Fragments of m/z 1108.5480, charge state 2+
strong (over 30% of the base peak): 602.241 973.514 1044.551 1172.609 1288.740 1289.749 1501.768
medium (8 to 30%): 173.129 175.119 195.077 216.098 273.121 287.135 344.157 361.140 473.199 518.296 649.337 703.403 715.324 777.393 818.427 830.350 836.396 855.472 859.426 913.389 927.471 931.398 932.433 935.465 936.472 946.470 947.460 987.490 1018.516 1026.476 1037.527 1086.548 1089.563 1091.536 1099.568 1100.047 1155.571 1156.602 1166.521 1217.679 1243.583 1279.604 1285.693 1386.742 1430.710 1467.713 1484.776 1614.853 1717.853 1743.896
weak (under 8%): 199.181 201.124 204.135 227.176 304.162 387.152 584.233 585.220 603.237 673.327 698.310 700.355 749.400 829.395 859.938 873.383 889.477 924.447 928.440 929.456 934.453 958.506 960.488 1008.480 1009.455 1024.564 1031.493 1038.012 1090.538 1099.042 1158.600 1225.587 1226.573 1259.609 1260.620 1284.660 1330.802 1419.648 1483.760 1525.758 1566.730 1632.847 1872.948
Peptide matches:
- (cam)-SAGAEELDTLQAPVQMTLER - 55%
Measured neutral mass: 2215.081 Da
Matched peaks: 175.119 is y1, 304.162 is y2, 518.296 is y4, 649.337 is y5, 777.393 is y6, 973.514 is y8, 1044.551 is y9, 1172.609 is y10, 1285.693 is y11, 1386.742 is y12, 1501.768 is y13, 1614.853 is y14, 1743.896 is y15, 1872.948 is y16, 216.098 is b2, 273.121 is b3, 344.157 is b4, 473.199 is b5, 602.241 is b6, 715.324 is b7, 830.350 is b8, 931.398 is b9, 1243.583 is b12, 287.135 is y2-NH3, 1483.760 is y13-H2O, 584.233 is b6-H2O, 913.389 is b9-H2O, 1026.476 is b10-H2O, 387.152 is internal GAEE, 1484.776 is y13-H2O isotope

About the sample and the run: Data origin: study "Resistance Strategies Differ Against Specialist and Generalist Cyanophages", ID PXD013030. Experimental condition: organism: Synechococcus; treatment: cyanophage infection. Protein digestion was performed with trypsin. MS2 spectra: HCD, acquired on Q Exactive.